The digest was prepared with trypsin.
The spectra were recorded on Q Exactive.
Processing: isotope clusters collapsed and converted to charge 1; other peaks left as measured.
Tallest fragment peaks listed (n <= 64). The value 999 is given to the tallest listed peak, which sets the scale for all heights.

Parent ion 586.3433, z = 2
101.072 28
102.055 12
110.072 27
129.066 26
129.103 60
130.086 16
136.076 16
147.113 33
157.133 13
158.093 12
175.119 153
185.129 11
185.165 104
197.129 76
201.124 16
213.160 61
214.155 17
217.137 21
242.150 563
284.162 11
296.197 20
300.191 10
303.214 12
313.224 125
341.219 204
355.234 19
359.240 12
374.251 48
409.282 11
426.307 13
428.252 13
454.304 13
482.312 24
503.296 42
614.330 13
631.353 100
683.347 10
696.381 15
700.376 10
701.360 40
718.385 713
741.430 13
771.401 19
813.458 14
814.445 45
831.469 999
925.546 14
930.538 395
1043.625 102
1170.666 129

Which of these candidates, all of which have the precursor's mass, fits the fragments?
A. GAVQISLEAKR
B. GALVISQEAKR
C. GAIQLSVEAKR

B fits best.

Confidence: near certain
Peaks accounted for:
y(7): 831.469
y(6): 718.385
b(3): 242.150
y(8): 930.538
b(4): 341.219
y(1): 175.119
a(4): 313.224
internal LV-CO: 185.165
y(9): 1043.625
y(5): 631.353
internal LV: 213.160
y(3): 374.251
y(7)-NH3: 814.445
y(4): 503.296
y(6)-NH3: 701.360
a(2): 101.072
b(2): 129.066
a(3): 214.155
internal IS: 201.124
y(7)-H2O: 813.458
y(5)-NH3: 614.330
internal AL-CO: 157.133
a(5): 426.307
internal VISQ: 428.252
b(5): 454.304
imm E: 102.055
y(2): 303.214
y(1)-NH3: 158.093
internal AL: 185.129
y(6)-H2O: 700.376
internal VIS: 300.191